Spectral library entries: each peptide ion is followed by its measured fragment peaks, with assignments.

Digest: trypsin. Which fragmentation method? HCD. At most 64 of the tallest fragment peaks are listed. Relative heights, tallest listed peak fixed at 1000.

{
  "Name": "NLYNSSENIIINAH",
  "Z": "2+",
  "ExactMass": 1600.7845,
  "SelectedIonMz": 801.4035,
  "peaks": [[155.118,93],[156.077,313,"y1"],[175.120,71],[183.113,138],[199.181,87,"int II-CO"],[200.140,1000,"a2"],[200.163,48],[202.082,67,"int NS"],[210.026,45],[227.115,121,"y2"],[227.175,38,"int II"],[228.135,393,"b2"],[233.092,54],[244.167,35],[250.120,40,"int YN-CO"],[260.198,35],[278.115,114,"int YN"],[289.161,74],[310.160,179],[324.132,37,"y3-NH3"],[332.165,53],[341.158,306,"y3"],[374.171,40,"b3-NH3"],[391.198,249,"b3"],[437.219,41,"y4-NH3"],[454.243,283,"y4"],[461.209,58],[466.216,83],[524.265,44],[531.250,55],[567.327,274,"y5"],[581.241,119],[643.312,53],[645.276,81],[674.322,108],[679.309,35,"b6"],[680.407,46,"y6"],[778.354,45],[787.406,47],[791.331,50,"b7-NH3"],[794.452,111,"y7"],[796.394,36],[808.362,51,"b7"],[851.410,47],[854.428,35],[888.460,60],[889.458,104],[921.414,41],[938.448,59],[975.387,125],[1002.539,39],[1010.529,86,"y9"],[1080.531,41,"y10-NH3"],[1085.530,61],[1097.575,136,"y10"],[1116.573,81],[1117.584,176],[1138.427,58],[1194.573,80,"y11-NH3"],[1211.601,177,"y11"],[1317.554,51],[1357.640,49,"y12-NH3"],[1374.675,133,"y12"],[1375.656,88]]
}
Match probability: 99%

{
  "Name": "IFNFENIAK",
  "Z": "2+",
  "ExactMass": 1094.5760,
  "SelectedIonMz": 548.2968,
  "peaks": [[120.081,1000,"Imm-F"],[129.065,44],[129.102,367,"y1-H2O"],[130.066,48],[130.086,171,"y1-NH3"],[133.087,156],[136.076,494],[143.082,49],[147.113,259,"y1"],[173.129,112],[175.119,92],[182.081,74],[185.165,56],[187.145,138],[199.181,221],[200.140,51,"y2-H2O"],[201.125,82,"y2-NH3"],[213.161,56],[218.151,102,"y2"],[223.109,194],[227.176,87],[233.165,590,"a2"],[234.123,54,"int FN-CO"],[235.110,91],[249.160,196],[258.145,108],[260.200,45],[261.161,174,"b2"],[262.120,115,"int FN"],[322.141,57],[331.235,56,"y3"],[356.144,59],[364.166,56],[370.210,49],[388.259,53],[391.162,132,"int NFE"],[396.165,56],[398.220,124],[445.279,103,"y4"],[487.334,46],[493.211,72],[505.211,123],[531.295,55],[560.280,84],[574.321,86,"y5"],[618.293,66],[624.317,90],[721.389,189,"y6"],[722.382,46],[753.362,119],[754.356,71],[766.422,47],[818.401,87,"y7-NH3"],[820.430,176],[835.435,482,"y7"],[836.426,187],[844.429,48],[868.401,103],[879.491,44],[880.488,92],[933.500,56],[965.480,57,"y8-NH3"],[981.519,53],[982.506,221,"y8"]]
}
Match probability: 99%